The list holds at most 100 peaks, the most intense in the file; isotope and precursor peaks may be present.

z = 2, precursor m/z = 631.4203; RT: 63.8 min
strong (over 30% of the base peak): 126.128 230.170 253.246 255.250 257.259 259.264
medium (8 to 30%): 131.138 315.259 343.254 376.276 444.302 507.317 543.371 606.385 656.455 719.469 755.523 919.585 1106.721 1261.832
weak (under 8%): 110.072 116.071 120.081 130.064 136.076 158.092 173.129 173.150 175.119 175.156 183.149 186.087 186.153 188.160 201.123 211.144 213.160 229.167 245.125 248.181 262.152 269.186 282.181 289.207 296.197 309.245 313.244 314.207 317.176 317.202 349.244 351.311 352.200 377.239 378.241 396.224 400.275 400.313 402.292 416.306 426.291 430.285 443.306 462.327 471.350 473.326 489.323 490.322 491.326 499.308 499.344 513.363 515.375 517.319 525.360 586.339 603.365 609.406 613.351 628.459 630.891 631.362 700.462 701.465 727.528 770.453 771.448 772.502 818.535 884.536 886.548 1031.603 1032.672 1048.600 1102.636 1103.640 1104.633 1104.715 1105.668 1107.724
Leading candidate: [TMT6plex]-ITVLVMK[TMT6plex] (prob. 99%)
PTMs: a TMT 6/10/11-plex tag on the N-terminus and a TMT 6/10/11-plex tag on K7 | Calculated mass: 1260.8245 Da | Precursor error: +1.2 ppm | Bond coverage: 6 of 6 | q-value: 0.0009 | Observed mass: 1260.826 Da
Assigned peaks: 376.276 = y1, 507.317 = y2, 606.385 = y3, 719.469 = y4, 818.535 = y5, 919.585 = y6, 343.254 = b1, 444.302 = b2, 543.371 = b3, 656.455 = b4, 755.523 = b5, 426.291 = b2-H2O, 525.360 = b3-H2O, 315.259 = a1, 416.306 = a2, 515.375 = a3, 628.459 = a4, 727.528 = a5, 1261.832 = prec, 296.197 = TVL-H2O internal, 314.207 = TVL internal, 230.170 = cleaved tag, 126.128 = reporter ion, 131.138 = reporter ion

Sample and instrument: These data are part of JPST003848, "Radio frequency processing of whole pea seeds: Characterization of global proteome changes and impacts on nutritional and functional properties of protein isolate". Source organism: Lathyrus oleraceus subsp. oleraceus. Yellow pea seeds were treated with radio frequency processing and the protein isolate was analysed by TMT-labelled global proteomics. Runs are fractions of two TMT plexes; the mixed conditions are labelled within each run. Sample conditions: material: seed protein isolate. The proteins underwent trypsin digestion. Measurements were performed with Q Exactive as the instrument.